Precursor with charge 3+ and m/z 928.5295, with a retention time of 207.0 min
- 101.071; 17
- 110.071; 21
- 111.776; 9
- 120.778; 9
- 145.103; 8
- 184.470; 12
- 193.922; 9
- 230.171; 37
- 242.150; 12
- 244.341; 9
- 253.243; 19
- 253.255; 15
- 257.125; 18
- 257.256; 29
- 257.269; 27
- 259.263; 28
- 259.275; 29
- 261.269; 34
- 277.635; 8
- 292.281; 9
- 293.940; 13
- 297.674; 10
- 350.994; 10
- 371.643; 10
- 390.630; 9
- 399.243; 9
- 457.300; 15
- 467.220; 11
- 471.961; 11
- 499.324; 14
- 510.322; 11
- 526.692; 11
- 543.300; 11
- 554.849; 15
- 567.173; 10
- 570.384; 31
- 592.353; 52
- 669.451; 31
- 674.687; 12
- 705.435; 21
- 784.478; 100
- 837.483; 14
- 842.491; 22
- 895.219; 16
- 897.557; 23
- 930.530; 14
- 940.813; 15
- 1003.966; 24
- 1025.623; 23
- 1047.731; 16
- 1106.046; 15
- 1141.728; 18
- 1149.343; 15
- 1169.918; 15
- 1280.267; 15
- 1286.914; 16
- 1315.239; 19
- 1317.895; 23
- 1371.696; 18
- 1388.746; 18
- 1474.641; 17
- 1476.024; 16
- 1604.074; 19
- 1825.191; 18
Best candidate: [+229.1629]-INLVDLQQLLNVDFSHIESK[+229.1629]
Reliability: 90%
Modifications: a TMT 6/10/11-plex tag on the N-terminus and a TMT 6/10/11-plex tag on K20; Molecular formula: C120[13C]8H209N29[15N]2O37; Calculated mass: 2782.5635 Da; Bond coverage: 9 of 19; Source protein: E3 UFM1-protein ligase 1-like N-terminal domain-containing protein (MGAL_10B083508, A0A8B6DA50); Position in protein: 76-95; Observed mass: 2782.567 Da
Peak annotations: 784.478 -> b(5)+, 592.353 -> y(3)+, 230.171 -> tag ion, 570.384 -> b(3)+, 669.451 -> b(4)+, 897.557 -> b(6)+, 1025.623 -> b(7)+, 842.491 -> y(5)+, 110.071 -> imm(H), 705.435 -> y(4)+, 101.071 -> imm(Q), 457.300 -> b(2)+

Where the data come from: Species: Mytilus galloprovincialis. The peptides result from digestion with trypsin. Run on LTQ Orbitrap Elite.